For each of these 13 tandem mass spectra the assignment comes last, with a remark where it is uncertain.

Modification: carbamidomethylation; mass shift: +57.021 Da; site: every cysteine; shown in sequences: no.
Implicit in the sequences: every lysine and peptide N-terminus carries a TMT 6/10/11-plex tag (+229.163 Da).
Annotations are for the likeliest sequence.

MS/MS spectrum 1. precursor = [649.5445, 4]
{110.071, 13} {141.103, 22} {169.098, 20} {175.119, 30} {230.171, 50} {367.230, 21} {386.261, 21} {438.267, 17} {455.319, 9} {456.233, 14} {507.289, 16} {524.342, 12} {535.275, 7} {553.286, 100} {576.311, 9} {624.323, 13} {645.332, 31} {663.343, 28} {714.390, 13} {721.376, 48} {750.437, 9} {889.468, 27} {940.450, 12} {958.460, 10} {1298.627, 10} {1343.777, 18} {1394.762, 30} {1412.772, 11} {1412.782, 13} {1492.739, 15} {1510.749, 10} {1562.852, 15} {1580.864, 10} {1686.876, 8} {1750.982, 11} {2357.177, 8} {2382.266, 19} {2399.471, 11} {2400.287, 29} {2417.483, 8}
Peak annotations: no ion series assigned
ID: unidentified
Observed mass: 2594.149 Da

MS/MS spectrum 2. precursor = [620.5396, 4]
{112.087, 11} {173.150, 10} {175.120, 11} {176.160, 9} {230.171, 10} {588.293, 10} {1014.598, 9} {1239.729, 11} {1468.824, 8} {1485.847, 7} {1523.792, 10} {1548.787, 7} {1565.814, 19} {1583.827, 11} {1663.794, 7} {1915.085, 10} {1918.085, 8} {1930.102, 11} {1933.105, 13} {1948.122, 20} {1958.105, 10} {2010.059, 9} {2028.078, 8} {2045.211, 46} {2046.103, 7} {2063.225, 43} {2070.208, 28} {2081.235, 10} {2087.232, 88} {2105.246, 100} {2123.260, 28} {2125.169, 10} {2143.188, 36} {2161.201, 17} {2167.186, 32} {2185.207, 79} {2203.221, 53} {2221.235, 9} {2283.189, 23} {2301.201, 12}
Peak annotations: no ion series assigned
ID: unknown
Observed mass: 2478.129 Da

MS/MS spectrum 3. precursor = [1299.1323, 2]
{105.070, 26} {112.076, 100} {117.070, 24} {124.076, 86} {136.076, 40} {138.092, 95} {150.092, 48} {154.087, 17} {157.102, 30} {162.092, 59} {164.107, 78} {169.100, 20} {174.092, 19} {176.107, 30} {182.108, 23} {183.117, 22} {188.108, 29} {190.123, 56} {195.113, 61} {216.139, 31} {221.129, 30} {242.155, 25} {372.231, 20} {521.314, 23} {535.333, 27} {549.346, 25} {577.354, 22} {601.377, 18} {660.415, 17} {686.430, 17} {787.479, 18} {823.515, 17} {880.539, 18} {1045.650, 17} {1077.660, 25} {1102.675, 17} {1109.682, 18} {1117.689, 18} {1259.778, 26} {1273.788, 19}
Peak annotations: no ion series assigned
ID: unidentified
Observed mass: 2596.250 Da

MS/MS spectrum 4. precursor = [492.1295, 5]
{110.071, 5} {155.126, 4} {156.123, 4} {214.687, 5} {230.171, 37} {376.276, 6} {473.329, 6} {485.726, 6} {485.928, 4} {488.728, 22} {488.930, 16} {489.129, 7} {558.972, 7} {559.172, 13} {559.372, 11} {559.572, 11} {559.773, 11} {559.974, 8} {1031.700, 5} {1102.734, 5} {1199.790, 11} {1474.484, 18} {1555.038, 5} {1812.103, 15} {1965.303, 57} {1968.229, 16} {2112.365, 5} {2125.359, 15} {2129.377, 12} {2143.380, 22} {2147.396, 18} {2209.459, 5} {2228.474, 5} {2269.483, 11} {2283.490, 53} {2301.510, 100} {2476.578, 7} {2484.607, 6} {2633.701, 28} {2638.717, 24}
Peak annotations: no ion series assigned
ID: unassigned
Observed mass: 2455.611 Da

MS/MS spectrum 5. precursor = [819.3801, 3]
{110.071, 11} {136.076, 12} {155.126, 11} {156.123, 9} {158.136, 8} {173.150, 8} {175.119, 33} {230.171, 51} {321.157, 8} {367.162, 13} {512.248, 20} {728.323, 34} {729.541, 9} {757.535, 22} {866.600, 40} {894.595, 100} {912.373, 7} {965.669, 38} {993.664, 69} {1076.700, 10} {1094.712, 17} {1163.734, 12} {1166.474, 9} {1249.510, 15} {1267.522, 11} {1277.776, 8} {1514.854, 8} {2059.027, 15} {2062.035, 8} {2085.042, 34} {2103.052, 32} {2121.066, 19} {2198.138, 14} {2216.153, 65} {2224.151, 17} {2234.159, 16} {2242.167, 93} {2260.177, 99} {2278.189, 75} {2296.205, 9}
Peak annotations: 175.119 y_1, 512.248 y_4, 728.323 y_6, 757.535 b_3, 894.595 b_4, 993.664 b_5, 1094.712 b_6, 321.157 y_2-NH3, 912.373 y_8-H3PO4, 1076.700 b_6-H2O, 1163.734 b_7-H3PO4, 1277.776 b_8-H3PO4, 729.541 a_3, 866.600 a_4, 965.669 a_5, 110.071 imm H, 136.076 imm Y, 230.171 whole tag
ID: GLKHVTS[Phospho]NAS[Phospho]DSESSYR
Conf.: 95%
Theoretical neutral mass: 2455.1187 Da | Observed mass: 2455.118 Da

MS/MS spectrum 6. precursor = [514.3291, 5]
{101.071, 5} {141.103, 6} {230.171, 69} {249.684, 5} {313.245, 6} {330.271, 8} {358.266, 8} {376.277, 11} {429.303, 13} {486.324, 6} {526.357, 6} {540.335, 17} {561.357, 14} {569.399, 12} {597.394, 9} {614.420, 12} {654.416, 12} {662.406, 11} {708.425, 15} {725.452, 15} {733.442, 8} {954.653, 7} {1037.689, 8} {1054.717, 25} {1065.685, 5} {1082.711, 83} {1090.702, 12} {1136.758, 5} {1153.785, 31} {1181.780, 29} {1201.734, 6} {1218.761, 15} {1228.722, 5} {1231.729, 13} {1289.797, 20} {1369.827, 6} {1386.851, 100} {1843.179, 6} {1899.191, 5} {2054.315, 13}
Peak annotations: no ion series assigned
ID: none found
Observed mass: 2566.609 Da

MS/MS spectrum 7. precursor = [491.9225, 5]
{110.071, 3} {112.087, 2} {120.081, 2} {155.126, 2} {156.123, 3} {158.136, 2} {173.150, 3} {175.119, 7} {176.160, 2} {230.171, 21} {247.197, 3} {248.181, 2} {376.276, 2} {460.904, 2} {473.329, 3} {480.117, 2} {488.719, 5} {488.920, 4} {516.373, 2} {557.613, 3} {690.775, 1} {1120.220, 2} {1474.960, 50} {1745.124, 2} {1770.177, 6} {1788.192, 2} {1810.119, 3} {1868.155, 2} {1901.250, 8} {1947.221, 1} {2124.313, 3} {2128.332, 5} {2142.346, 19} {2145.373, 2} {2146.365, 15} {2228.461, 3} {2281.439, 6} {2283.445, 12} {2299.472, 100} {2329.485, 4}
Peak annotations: 175.119 y_1, 2281.439 b_10, 1810.119 b_8-NH3, 112.087 imm R-NH3, 230.171 whole tag
ID: KQKENKPGKPR
Conf.: 25%
Next best: something else (prob. 75%)
Observed mass: 2454.576 Da

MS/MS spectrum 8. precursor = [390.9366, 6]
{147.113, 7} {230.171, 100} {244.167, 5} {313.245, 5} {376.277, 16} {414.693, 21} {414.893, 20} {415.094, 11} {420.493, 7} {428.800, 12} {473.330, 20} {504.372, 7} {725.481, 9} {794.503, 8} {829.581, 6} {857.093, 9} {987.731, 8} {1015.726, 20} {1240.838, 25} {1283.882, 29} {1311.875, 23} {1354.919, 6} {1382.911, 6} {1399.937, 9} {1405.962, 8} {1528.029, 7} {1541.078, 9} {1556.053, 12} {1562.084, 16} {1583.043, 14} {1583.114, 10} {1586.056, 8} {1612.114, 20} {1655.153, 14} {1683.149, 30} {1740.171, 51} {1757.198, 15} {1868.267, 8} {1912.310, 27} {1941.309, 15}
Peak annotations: no ion series assigned
ID: not identified
Observed mass: 2339.576 Da

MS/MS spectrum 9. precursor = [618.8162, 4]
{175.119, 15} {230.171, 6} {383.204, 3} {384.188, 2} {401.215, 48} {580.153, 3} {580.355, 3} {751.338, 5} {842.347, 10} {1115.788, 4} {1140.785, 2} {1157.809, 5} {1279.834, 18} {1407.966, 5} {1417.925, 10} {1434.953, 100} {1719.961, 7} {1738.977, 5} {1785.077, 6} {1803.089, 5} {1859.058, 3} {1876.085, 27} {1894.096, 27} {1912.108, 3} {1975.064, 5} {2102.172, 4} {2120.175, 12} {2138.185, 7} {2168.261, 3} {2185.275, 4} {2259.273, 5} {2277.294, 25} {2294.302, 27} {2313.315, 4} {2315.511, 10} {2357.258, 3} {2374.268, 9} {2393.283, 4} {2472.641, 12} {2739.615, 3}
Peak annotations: 175.119 y_1, 401.215 y_3, 1157.809 b_4, 383.204 y_3-H2O, 384.188 y_3-NH3, 842.347 y_7-H3PO4, 1140.785 b_4-NH3, 1434.953 b_7-H3PO4, 1859.058 b_10-H3PO4, 230.171 whole tag
ID: KGKRPPT[Phospho]PCS[Phospho]DPER
Conf.: 90%
Theoretical neutral mass: 2471.2366 Da | Observed mass: 2471.236 Da

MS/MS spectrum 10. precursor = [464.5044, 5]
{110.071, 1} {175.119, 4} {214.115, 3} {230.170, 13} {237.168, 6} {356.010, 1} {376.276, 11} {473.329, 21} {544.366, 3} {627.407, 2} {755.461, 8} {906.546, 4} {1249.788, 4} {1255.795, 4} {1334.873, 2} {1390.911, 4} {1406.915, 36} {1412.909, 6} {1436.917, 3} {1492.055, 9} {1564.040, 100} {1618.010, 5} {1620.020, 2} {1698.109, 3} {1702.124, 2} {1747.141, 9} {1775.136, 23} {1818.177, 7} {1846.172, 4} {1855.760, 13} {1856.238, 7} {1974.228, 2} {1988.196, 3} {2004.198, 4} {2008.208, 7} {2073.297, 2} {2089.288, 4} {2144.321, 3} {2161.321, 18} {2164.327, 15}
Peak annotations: 376.276 y_1, 473.329 y_2, 237.168 y_2++, 544.366 y_3, 1775.136 b_9, 1846.172 b_10, 1747.141 a_9, 1818.177 a_10, 230.170 whole tag
ID: KFEKNLTLLAPK
Conf.: 35%
Next best: something else (prob. 65%)
Observed mass: 2317.486 Da

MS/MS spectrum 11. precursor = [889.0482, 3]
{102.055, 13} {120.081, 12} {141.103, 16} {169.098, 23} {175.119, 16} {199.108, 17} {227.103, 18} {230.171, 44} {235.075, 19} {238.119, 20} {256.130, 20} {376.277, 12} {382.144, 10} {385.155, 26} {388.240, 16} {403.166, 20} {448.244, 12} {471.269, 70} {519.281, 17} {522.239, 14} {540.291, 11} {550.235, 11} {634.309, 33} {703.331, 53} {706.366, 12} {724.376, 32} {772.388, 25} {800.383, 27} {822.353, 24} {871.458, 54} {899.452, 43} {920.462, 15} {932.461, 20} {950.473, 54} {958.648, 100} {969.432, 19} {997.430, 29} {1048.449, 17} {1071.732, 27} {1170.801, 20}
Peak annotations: 175.119 y_1, 471.269 y_5, 822.353 y_8, 1048.449 y_10, 388.240 b_2, 519.281 b_3, 634.309 b_4, 997.430 b_7, 540.291 y_6-H3PO4, 724.376 y_8-H3PO4, 403.166 y_8-NH3++, 950.473 y_10-H3PO4, 703.331 b_5-H3PO4, 800.383 b_6-H3PO4, 899.452 b_7-H3PO4, 969.432 a_7, 141.103 internal PA-CO, 169.098 internal PA, 199.108 internal PE-CO, 227.103 internal PE, 235.075 internal SM[Oxidation], 238.119 internal PAS-H2O, 256.130 internal PAS, 382.144 internal SM[Oxidation]F, 550.235 internal PASM[Oxidation]F, 102.055 imm E, 120.081 imm F, 230.171 whole tag
ID: SAMDS[Phospho]PVPASM[Oxidation]FAPEPSS[Phospho]PGAAR
Conf.: 95%
Theoretical neutral mass: 2664.1205 Da | Observed mass: 2664.123 Da

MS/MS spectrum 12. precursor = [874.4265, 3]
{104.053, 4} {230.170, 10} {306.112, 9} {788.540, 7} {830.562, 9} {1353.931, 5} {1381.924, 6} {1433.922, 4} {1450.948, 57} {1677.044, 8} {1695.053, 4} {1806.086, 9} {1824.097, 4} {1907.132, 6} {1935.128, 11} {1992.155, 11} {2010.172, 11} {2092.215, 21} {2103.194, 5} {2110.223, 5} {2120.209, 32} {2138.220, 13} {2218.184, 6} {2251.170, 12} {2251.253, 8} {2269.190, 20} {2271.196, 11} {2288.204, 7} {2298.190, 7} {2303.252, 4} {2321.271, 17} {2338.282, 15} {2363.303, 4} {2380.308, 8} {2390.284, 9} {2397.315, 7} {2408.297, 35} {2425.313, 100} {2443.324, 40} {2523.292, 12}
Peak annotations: 830.562 b_3, 1381.924 b_6, 2218.184 b_13, 306.112 y_3-H3PO4, 1450.948 b_7-H3PO4, 1677.044 b_9-H3PO4, 1806.086 b_10-H3PO4, 1935.128 b_11-H3PO4, 1992.155 b_12-H3PO4, 2120.209 b_13-H3PO4, 2251.253 b_14-H3PO4, 1353.931 a_6, 104.053 imm M, 230.170 whole tag
ID: SKRPPKS[Phospho]PEEEGQMS[Phospho]S
Conf.: 95%
Next best: SKRPPKS[Phospho]PEEEGQMSS[Phospho] (prob. 5%)
Positional isomers that this scan does not fully resolve.
Theoretical neutral mass: 2620.2578 Da | Observed mass: 2620.258 Da

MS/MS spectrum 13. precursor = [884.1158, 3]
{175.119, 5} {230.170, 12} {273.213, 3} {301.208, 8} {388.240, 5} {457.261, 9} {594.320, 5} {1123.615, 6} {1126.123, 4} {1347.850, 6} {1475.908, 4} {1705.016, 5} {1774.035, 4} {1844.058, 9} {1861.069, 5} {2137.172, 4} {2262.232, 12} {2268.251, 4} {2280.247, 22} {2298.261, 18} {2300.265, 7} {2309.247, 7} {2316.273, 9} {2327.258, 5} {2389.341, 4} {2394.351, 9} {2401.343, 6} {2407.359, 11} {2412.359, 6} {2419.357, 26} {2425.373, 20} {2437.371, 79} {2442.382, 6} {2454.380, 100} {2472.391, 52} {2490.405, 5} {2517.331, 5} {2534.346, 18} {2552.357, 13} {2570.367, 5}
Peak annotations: 175.119 y_1, 1347.850 y_9, 1475.908 y_10, 1705.016 y_12, 301.208 b_1, 388.240 b_2, 1774.035 y_13-H3PO4, 1861.069 y_14-H3PO4, 457.261 b_3-H3PO4, 594.320 b_4-H3PO4, 273.213 a_1, 230.170 whole tag
ID: ASS[Phospho]HSS[Phospho]QTQGGGSVTKKR
Conf.: 65%
Next best: ASS[Phospho]HS[Phospho]SQTQGGGSVTKKR (prob. 10%); ASS[Phospho]HSSQT[Phospho]QGGGSVTKKR (prob. 5%); something else (prob. 20%)
Positional isomers that this scan does not fully resolve.
Observed mass: 2649.326 Da

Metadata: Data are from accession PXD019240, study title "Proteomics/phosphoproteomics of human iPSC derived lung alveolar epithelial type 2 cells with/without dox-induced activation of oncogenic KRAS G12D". The specimen is from Homo sapiens. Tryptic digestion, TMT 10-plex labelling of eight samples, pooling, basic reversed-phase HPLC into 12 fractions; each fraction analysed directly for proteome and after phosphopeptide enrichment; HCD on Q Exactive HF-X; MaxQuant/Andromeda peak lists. Cleaved with trypsin. Measurements were performed with Q Exactive HF-X as the instrument. Fragments with a clear isotope pattern were recalculated as singly charged ions.